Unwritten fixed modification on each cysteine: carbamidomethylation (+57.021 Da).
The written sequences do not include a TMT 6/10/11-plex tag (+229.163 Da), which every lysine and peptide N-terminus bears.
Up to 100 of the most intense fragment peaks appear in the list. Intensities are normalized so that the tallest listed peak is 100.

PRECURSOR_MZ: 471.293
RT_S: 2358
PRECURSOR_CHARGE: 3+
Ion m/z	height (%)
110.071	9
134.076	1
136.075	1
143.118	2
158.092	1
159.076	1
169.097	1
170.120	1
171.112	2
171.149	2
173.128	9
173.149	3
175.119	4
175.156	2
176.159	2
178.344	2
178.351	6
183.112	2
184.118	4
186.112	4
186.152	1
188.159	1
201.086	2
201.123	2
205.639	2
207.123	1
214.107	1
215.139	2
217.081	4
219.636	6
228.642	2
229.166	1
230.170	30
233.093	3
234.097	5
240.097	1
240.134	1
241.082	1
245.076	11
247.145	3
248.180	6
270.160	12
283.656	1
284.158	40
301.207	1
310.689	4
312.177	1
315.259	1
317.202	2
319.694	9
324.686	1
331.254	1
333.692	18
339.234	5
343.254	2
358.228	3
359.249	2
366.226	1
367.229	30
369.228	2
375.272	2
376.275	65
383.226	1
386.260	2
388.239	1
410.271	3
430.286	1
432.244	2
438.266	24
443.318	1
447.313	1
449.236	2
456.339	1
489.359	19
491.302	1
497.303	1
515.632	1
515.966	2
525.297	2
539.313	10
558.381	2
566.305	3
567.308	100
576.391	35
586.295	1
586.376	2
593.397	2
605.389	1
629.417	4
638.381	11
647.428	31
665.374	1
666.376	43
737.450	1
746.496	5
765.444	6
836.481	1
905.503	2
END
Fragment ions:
567.308 → b3
376.275 → y1
666.376 → b4
284.158 → b3²⁺
576.391 → y3
647.428 → y4
367.229 → b1
230.170 → intact tag
438.266 → b2
489.359 → y2
333.692 → b4²⁺
638.381 → a4
539.313 → a3
110.071 → Imm-H
173.128 → int. SI-CO
219.636 → b2²⁺
765.444 → b5
746.496 → y5
339.234 → a1
629.417 → y4-H2O
184.118 → b1²⁺
410.271 → a2
143.118 → int. VA-CO
183.112 → int. SI-H2O
558.381 → y3-H2O
905.503 → b7-H2O
171.112 → int. VA
201.086 → int. AE
359.249 → y1-NH3
201.123 → int. SI
836.481 → b6
737.450 → a5
159.076 → int. AS
383.226 → b5²⁺
324.686 → b4-H2O²⁺
Ranking:
* HAEVVASIK | 99%
Chemical formula: C58[13C]8H112N14[15N]2O17
Theoretical neutral mass: 1410.8600 Da
Bonds covered: 8 of 8
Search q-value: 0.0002
Protein's organism: Homo sapiens
Neutral mass: 1410.857 Da

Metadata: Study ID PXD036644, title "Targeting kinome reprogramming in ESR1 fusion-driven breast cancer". The study's record names Homo sapiens and Mus musculus. Recorded for this sample: material: patient-derived xenograft tumor; clinical group: ER-positive breast cancer; fraction: 04. Digestion protease: trypsin. Instrument: LTQ Orbitrap, HCD.